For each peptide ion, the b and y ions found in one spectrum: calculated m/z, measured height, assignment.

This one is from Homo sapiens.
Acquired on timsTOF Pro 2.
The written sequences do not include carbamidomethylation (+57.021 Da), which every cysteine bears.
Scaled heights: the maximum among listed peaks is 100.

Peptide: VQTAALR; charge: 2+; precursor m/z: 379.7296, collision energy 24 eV
228.134	17	b(2)
288.203	23	y(2)
359.240	16	y(3)
430.277	30	y(4)
531.325	100	y(5)
584.340	7	b(6)
659.383	49	y(6)

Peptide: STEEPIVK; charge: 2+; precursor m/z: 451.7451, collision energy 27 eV
246.181	8	y(2)
318.130	11	b(3)
359.265	14	y(3)
456.318	48	y(4)
544.225	2	b(5)
585.361	23	y(5)
657.309	10	b(6)
714.403	100	y(6)
756.377	14	b(7)
815.451	26	y(7)

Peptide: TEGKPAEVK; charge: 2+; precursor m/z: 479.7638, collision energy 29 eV
231.098	15	b(2)
246.181	44	y(2)
288.119	19	b(3)
375.224	10	y(3)
416.214	22	b(4)
446.261	12	y(4)
513.267	10	b(5)
543.314	100	y(5)
584.304	11	b(6)
671.409	25	y(6)
713.346	57	b(7)
728.430	75	y(7)
812.415	17	b(8)
857.473	14	y(8)

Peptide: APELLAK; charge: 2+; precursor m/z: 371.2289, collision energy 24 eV
218.150	51	y(2)
331.234	33	y(3)
411.224	35	b(4)
444.318	15	y(4)
524.308	30	b(5)
573.361	83	y(5)
595.345	17	b(6)
670.413	100	y(6)

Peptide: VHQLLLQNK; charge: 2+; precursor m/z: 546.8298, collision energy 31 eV
237.135	50	b(2)
261.156	48	y(2)
365.193	61	b(3)
389.214	80	y(3)
478.277	65	b(4)
502.298	86	y(4)
591.361	100	b(5)
615.382	55	y(5)
704.445	49	b(6)
728.466	72	y(6)
832.504	24	b(7)
856.525	88	y(7)
946.547	22	b(8)
993.584	13	y(8)

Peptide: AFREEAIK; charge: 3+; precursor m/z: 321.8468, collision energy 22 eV
260.197	38	y(2)
317.153	43	b(5)++
331.234	28	y(3)
373.214	45	y(6)++
375.214	45	b(3)
409.214	62	b(7)++
446.748	71	y(7)++
460.277	30	y(4)
504.257	62	b(4)
633.299	100	b(5)
704.336	34	b(6)

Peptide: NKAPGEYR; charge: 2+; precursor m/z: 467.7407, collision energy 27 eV
243.145	38	b(2)
314.182	39	b(3)
338.182	33	y(2)
468.257	69	b(5)
597.299	15	b(6)
621.299	100	y(5)
692.336	71	y(6)

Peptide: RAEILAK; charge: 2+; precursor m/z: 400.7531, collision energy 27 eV
218.150	11	y(2)
228.146	26	b(2)
331.234	34	y(3)
357.188	43	b(3)
444.318	20	y(4)
470.272	78	b(4)
583.356	100	b(5)
644.398	16	y(6)
654.393	68	b(6)

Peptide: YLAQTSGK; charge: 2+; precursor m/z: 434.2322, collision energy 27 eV
277.155	27	b(2)
291.166	58	y(3)
392.214	15	y(4)
520.273	26	y(5)
577.298	11	b(5)
591.310	100	y(6)
664.330	21	b(6)
704.394	47	y(7)
721.352	17	b(7)